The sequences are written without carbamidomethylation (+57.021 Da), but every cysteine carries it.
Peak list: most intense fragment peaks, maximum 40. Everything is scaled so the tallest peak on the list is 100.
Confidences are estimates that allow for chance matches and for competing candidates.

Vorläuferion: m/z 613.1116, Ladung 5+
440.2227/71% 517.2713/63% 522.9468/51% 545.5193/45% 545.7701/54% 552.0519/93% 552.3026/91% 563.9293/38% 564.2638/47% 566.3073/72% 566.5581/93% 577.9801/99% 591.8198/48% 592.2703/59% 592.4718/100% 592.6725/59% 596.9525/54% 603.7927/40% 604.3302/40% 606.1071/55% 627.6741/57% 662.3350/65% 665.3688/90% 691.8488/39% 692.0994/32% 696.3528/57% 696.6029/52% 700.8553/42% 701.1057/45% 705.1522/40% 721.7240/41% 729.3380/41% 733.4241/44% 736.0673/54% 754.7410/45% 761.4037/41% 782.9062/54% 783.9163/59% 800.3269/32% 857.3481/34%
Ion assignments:
y17 3+	627.6741
y18 3+	665.3688
y21 3+	754.7410
b6	800.3269
b7	857.3481
Rank 1: YVECFTGPNIM[Oxidation]ALHGM[Oxidation]LINKPPDVGKK
How sure: 0.60

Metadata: The sample material stems from Mus musculus. Sample details: material: hippocampal synaptosomes; treatment: DSSO cross-linking. Enzymatic digestion was performed using trypsin. Instrument: LTQ Orbitrap; fragmentation: CID.